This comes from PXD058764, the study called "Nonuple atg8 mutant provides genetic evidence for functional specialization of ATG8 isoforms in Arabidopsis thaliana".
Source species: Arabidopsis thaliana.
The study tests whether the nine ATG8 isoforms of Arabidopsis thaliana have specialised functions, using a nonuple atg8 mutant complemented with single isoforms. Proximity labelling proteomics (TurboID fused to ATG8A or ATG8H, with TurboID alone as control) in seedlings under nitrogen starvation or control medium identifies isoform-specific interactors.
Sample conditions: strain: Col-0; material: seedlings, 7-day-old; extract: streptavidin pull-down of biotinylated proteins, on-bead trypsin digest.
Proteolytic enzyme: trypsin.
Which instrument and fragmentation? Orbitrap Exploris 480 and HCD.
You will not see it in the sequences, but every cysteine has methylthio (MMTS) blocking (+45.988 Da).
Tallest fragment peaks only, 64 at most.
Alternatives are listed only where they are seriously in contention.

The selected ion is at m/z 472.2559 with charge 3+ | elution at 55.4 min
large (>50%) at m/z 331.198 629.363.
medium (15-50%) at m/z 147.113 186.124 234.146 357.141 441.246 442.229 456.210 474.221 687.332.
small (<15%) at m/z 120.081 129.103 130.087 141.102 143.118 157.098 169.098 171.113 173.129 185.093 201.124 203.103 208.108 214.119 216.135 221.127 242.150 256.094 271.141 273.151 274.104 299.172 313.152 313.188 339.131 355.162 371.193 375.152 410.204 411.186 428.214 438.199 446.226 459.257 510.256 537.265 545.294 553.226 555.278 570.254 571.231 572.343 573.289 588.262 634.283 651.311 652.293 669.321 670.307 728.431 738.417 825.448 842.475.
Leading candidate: VN[Deamidated]GTTVNVGIQPSK
Match confidence: very weak, 25%
Neutral mass: 1413.746 Da
Explained peaks: 129.10 = y1-H2O; 130.09 = y1-NH3; 143.12 = int. GI-CO; 147.11 = y1; 157.10 = y3-H2O²⁺; 171.11 = int. GI; 173.13 = int. TV-CO; 185.09 = int. PS; 186.12 = int. VN-CO; 201.12 = int. TV; 203.10 = int. TT; 214.12 = int. VN; 216.14 = y2-H2O; 221.13 = y4-H2O²⁺; 234.15 = y2; 242.15 = int. IQ; 256.09 = int. N[Deamidated]GT-H2O; 271.14 = int. NVG; 274.10 = int. N[Deamidated]GT; 299.17 = int. GIQ; 313.15 = int. QPS; 313.19 = y3-H2O; 331.20 = y3; 355.16 = b4-H2O; 375.15 = int. N[Deamidated]GTT; 441.25 = y4-H2O; 442.23 = y4-NH3; 446.23 = a5; 456.21 = b5-H2O; 459.26 = y4; 474.22 = b5; 545.29 = a6; 555.28 = b6-H2O; 572.34 = y5; 573.29 = b6; 629.36 = y6; 669.32 = b7-H2O; 670.31 = b7-NH3; 687.33 = b7; 728.43 = y7; 825.45 = y8-NH3; 842.48 = y8